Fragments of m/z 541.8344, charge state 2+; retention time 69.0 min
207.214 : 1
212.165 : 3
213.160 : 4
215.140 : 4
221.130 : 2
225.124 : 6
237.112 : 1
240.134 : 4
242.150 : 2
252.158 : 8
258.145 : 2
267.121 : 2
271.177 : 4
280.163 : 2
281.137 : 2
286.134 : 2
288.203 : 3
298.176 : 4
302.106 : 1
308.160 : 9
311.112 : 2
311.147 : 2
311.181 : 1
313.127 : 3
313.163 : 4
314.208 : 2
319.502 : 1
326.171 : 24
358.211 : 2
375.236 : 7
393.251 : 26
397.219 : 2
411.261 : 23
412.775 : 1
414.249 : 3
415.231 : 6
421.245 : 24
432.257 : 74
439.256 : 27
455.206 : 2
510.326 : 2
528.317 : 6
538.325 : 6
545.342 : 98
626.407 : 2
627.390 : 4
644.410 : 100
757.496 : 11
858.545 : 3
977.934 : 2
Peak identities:
213.16 internal-IV
215.14 internal-LT
225.12 b(2)
240.13 internal-LGS-H2O
258.15 internal-LGS
271.18 y(2)-NH3
288.20 y(2)
298.18 a(3)
308.16 b(3)-H2O
314.21 internal-TIV
326.17 b(3)
358.21 y(3)-NH3
375.24 y(3)
411.26 a(4)
414.25 y(4)-H2O
415.23 y(4)-NH3
421.25 b(4)-H2O
432.26 y(4)
439.26 b(4)
510.33 a(5)
528.32 y(5)-NH3
538.33 b(5)
545.34 y(5)
627.39 y(6)-NH3
644.41 y(6)
757.50 y(7)
858.55 y(8)
Ranking:
1. [Gln->pyro-Glu]-QLTIVLGSLR (0.99)
Mods: cyclisation to pyroglutamate on the N-terminus | Theoretical neutral mass: 1081.6495 Da | Error: +4.3 ppm | Matched intensity: 86% | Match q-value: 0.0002 | Residues the ladder does not order: Q1-L2, L9-R10

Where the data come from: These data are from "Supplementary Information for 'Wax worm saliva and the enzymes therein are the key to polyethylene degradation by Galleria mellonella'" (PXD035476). Species: Galleria mellonella. Saliva diluted in Tris-Cl/NaCl/DTT/glycerol buffer; tryptic peptides separated on Easy-nLC 1000 with PepMap C18 (15 cm), 60 min gradient; Q Exactive HF, data-dependent top-15 HCD, positive mode; Sequest/Proteome Discoverer search. Experimental condition: material: saliva; time: larva; medium: beeswax. The protein sample was treated with trypsin for digestion. These spectra were measured on Q Exactive HF.